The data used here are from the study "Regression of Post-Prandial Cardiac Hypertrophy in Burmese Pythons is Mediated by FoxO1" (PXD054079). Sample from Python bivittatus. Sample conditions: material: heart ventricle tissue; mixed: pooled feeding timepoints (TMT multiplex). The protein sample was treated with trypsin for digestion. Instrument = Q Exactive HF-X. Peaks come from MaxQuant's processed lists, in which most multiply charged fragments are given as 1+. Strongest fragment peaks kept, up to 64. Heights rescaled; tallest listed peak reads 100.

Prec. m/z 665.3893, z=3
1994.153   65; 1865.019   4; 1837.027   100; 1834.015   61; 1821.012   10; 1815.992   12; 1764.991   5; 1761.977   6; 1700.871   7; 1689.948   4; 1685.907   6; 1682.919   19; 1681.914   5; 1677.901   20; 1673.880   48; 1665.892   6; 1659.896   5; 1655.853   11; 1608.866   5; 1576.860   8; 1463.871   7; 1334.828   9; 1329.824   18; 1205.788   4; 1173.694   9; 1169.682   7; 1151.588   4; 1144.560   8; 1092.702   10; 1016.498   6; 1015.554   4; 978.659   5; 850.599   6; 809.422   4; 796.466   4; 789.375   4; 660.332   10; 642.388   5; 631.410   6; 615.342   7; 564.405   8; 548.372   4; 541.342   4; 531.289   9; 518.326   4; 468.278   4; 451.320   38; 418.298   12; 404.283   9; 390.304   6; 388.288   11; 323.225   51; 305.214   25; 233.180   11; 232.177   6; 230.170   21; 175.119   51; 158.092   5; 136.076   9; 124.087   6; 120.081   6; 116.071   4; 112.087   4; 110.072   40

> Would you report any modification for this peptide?
Yep: a TMTpro tag on the N-terminus and a TMTpro tag on K2.

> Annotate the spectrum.
y1 = 175.119, y4 = 531.289, y5 = 660.332, y6 = 789.375, y8 = 1016.498, y9 = 1144.560, y10 = 1576.860, b1 = 418.298, b2 = 850.599, b3 = 978.659, b4 = 1092.702, b5 = 1205.788, b6 = 1334.828, b7 = 1463.871, b8++ = 796.466, y1-NH3 = 158.092, a1 = 390.304, precursor = 1994.153, immonium R-NH3 = 112.087, cleaved tag = 305.214

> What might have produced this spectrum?
[TMTpro]-LK[TMTpro]QNLEEQLDR
P(correct): 0.99

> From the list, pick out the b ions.
b1, b2, b3, b4, b5, b6, b7 and b8.